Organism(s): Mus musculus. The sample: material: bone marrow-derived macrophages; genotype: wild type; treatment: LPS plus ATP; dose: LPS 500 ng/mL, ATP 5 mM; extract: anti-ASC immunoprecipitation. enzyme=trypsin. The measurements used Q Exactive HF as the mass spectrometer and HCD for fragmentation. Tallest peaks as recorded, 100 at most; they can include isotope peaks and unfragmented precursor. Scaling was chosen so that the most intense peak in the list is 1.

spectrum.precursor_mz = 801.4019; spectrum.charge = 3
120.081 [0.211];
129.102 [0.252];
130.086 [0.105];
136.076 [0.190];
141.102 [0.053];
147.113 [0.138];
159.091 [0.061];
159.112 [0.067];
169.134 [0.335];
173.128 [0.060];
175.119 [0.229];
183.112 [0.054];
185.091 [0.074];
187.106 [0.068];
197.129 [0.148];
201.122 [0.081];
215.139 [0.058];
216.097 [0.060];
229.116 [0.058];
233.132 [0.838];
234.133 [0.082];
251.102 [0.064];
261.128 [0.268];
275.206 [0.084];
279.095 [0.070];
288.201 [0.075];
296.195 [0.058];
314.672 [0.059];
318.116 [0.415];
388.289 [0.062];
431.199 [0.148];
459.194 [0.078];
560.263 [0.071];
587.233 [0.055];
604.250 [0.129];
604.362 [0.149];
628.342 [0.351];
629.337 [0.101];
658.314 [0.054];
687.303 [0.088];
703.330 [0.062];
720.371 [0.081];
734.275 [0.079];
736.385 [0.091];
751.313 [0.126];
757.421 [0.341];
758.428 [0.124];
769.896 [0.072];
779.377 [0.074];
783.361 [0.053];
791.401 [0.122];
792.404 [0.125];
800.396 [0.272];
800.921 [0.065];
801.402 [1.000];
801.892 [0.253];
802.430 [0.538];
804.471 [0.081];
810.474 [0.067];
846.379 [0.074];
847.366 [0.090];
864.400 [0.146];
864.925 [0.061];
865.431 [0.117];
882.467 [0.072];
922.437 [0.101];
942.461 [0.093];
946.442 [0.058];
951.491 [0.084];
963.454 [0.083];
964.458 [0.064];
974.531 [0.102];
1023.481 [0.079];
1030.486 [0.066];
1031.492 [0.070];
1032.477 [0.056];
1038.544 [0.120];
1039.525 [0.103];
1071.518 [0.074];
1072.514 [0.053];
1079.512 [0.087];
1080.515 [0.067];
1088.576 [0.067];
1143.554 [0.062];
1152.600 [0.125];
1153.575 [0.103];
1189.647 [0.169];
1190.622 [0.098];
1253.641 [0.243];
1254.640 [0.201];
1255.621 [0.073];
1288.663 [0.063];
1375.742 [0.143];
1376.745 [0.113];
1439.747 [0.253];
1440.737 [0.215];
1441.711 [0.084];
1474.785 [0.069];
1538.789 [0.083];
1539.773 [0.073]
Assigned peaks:
147.113 y1
275.206 y2
388.289 y3
604.362 y5
804.471 y7
1038.544 y9
1152.600 y10
1253.641 y11
1439.747 y13
720.371 y13^2
1538.789 y14
769.896 y14^2
1071.518 y20^2
261.128 b2
604.250 b6
751.313 b7
864.400 b8
963.454 b9
129.102 y1-H2O
130.086 y1-NH3
1189.647 y11-CH4SO
1375.742 y13-CH4SO
197.129 b2-CH4SO
687.303 b7-CH4SO
734.275 b7-NH3
800.396 b8-CH4SO
846.379 b8-H2O
847.366 b8-NH3
946.442 b9-NH3
1032.477 b10-H2O
233.132 a2
801.402 p^3
120.081 F immonium
234.133 a2 isotope
964.458 b9 isotope
1254.640 y11 isotope
1376.745 y13-CH4SO isotope
Matches:
1. M[+15.9949]LGGNDFLVSVTNSM[+15.9949]TVSELKK (99%)
Molecular formula: C102H172N26O36S2
Error: -1.3 ppm
Bonds covered: 13 of 21
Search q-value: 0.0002
Protein: Ubiquitin-like protein ISG15 (Isg15, Q64339)
Protein's organism: Mus musculus
Precursor neutral mass: 2401.184 Da